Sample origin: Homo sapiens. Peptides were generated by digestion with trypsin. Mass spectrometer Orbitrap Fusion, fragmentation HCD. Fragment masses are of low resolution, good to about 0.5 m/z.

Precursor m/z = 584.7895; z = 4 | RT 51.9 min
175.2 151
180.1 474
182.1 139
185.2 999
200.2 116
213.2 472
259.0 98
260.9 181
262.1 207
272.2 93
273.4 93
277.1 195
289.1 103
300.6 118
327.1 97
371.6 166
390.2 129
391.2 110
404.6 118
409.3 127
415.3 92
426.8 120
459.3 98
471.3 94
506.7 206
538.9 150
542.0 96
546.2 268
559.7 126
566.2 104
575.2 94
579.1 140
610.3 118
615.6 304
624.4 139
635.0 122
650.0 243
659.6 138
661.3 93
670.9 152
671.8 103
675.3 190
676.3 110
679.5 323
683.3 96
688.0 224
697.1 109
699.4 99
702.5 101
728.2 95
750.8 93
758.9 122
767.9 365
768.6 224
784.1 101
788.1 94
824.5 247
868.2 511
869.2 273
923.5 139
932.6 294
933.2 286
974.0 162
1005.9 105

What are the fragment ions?
mz,ion
175.2,y1
262.1,y2
409.3,y3
546.2,y4
675.3,y5
559.7,y9(2+)
688.0,y11(2+)
767.9,y12(2+)
824.5,y13(2+)
868.2,y14(2+)
932.6,y15(2+)
1005.9,y16(2+)
213.2,b2
610.3,b10(2+)
185.2,a2
661.3,a6
676.3,y5+i

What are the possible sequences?
#1 VILM[+15.9949]ESLC[+57.0215]QQSDKLEHFSR [99%]

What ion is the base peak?
The ion a2 accounts for m/z 185.2: the first 2 residues (VI), charge 1+, minus CO.

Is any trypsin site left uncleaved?
1, on the C-terminal side of K13.

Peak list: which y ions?
y1, y2, y3, y4, y5, y9, y11, y12, y13, y14, y15 and y16.